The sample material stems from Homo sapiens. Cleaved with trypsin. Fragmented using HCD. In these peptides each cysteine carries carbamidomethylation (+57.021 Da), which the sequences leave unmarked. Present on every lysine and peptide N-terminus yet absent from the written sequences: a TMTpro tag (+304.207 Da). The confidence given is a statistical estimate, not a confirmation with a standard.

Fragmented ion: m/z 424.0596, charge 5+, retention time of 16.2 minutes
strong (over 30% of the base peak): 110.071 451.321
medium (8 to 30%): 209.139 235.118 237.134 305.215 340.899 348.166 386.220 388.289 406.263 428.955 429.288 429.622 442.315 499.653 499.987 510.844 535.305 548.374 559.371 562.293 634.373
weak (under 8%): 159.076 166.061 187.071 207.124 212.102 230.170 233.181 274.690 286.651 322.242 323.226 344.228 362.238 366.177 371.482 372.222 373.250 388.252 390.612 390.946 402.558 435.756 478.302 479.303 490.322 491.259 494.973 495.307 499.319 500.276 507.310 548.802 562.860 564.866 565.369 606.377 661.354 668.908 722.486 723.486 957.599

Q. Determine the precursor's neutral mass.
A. The value is 2115.262 Da, the product of (m/z − 1.00728) and 5.

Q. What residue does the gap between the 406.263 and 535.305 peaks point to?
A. Gap of 129.042 observed, consistent with residue mass 129.043 for glutamate (E).

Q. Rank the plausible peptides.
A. TEVHVEPHKK
Certainty: 0.99

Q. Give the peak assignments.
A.
110.071 immonium H
207.124 PH-CO internal
209.139 VH-CO internal
235.118 PH internal
237.134 VH internal
305.215 cleaved tag
340.899 y3(3+)
348.166 EVH-H2O internal
366.177 EVH internal
373.250 y4(3+)
386.220 b4(2+)
406.263 b1
435.756 b5(2+)
442.315 y2(2+)
451.321 y1
494.973 y7(3+)
495.307 y7(3+)+i
500.276 b6(2+)
507.310 a2
510.844 y3(2+)
535.305 b2
548.802 b7(2+)
559.371 y4(2+)
606.377 a3
634.373 b3